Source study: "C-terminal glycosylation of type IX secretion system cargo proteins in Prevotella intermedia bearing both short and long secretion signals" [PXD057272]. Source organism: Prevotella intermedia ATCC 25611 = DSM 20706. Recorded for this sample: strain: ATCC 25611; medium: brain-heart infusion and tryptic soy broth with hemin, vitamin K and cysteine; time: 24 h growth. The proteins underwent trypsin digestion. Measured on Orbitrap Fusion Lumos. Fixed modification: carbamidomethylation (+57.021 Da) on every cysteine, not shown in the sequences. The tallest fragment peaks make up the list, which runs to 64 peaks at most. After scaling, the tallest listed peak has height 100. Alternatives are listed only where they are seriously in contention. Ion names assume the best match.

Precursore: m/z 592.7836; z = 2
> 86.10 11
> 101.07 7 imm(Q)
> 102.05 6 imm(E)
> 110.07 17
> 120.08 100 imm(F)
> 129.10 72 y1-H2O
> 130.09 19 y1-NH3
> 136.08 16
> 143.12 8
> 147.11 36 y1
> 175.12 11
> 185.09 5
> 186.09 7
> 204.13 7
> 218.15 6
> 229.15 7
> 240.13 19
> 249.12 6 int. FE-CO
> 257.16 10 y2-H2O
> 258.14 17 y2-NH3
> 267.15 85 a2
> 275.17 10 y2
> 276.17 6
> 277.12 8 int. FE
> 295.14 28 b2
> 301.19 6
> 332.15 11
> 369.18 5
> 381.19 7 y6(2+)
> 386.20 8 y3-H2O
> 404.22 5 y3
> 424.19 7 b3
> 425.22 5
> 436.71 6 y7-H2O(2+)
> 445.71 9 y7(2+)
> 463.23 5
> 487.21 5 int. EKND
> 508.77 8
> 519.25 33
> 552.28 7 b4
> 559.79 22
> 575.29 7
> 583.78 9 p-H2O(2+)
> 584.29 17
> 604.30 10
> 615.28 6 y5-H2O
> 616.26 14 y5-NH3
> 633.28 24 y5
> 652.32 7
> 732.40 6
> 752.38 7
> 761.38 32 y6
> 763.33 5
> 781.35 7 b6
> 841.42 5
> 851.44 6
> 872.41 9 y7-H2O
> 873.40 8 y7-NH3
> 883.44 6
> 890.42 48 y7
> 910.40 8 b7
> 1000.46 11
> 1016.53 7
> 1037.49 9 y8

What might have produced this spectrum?
FFEKNDEQK (prob. 99%)

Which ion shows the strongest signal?
m/z 120.08 is due to imm(F), that is, the immonium ion of phenylalanine.

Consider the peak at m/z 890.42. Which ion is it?
m/z 890.42 = y7; the last 7 residues (EKNDEQK), charge 1+.